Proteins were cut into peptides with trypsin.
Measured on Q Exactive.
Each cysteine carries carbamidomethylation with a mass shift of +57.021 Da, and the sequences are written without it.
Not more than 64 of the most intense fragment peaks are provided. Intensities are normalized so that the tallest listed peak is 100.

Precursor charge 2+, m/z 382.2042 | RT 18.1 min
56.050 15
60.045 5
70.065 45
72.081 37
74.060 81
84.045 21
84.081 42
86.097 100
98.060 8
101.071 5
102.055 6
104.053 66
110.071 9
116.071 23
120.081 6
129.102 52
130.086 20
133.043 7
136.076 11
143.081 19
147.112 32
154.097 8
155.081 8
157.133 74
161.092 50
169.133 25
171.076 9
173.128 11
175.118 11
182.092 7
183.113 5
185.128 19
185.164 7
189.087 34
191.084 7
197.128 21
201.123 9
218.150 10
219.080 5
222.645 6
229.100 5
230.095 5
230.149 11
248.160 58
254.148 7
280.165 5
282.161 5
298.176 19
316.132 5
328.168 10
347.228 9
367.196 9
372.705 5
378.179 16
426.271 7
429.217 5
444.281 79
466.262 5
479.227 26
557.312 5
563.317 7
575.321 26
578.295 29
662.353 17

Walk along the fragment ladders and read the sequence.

Precursor record: m/z 382.2042 | charge 2+ | neutral mass 762.394 Da.

y series read C-terminus first; origin at water plus a proton (19.018):
y1 147.112: +128.094 = K
y2 248.160: +101.048 = T
y3 347.228: +99.068 = V
y4 444.281: +97.053 = P
y5 575.321: +131.040 = M
y6 662.353: +87.032 = S
Spacing between the final y ion and MH+: 101.05 = T

Answer: the peptide is TSMPVTK, with calculated mass 762.395 Da.

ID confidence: 99%
Assignments: 147.11 [y1], 248.16 [y2], 347.23 [y3], 444.28 [y4], 222.65 [y4++], 575.32 [y5], 662.35 [y6], 189.09 [b2], 129.10 [y1-H2O], 130.09 [y1-NH3], 230.15 [y2-H2O], 426.27 [y4-H2O], 557.31 [y5-H2O], 171.08 [b2-H2O], 74.06 [a1], 161.09 [a2], 169.13 [internal-PV-CO], 173.13 [internal-VT-CO], 183.11 [internal-VT-H2O], 191.08 [internal-SM-CO], 197.13 [internal-PV], 201.12 [internal-VT], 219.08 [internal-SM], 229.10 [internal-MP], 280.17 [internal-PVT-H2O], 298.18 [internal-PVT], 316.13 [internal-SMP], 328.17 [internal-MPV], 429.22 [internal-MPVT], 60.05 [immonium S], 70.07 [immonium P], 72.08 [immonium V], 84.08 [immonium K-NH3], 104.05 [immonium M]